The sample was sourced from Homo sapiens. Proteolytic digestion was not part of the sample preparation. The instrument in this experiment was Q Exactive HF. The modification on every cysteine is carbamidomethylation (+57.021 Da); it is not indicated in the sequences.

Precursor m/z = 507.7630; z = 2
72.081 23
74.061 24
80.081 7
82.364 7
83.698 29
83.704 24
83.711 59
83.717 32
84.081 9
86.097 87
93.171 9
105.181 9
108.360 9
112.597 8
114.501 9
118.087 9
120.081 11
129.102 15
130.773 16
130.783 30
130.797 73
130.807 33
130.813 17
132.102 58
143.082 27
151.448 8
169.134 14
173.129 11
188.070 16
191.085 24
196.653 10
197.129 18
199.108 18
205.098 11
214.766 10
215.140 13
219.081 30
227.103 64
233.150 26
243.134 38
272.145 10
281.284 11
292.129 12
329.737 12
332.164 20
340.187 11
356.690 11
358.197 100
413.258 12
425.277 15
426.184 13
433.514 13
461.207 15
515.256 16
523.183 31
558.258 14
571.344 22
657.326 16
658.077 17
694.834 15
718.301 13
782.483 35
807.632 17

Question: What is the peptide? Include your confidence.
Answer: {"SMLEPVPEL": 0.98}

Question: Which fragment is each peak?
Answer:
358.197,y3
86.097,imm(L/I)
132.102,y1
243.134,y2-H2O
219.081,b2
191.085,a2
72.081,imm(V)
332.164,b3
657.326,b6
461.207,b4
558.258,b5
340.187,y3-H2O

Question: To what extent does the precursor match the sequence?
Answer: Referenced to the computed m/z of 507.7624, the error is +1.1 ppm.

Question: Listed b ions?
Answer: b2, b3, b4, b5 and b6.

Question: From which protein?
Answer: Ubiquitin conjugation factor E4 B (UBE4B, O95155), residues 1278 to 1286.

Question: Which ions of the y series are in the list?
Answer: y1 and y3.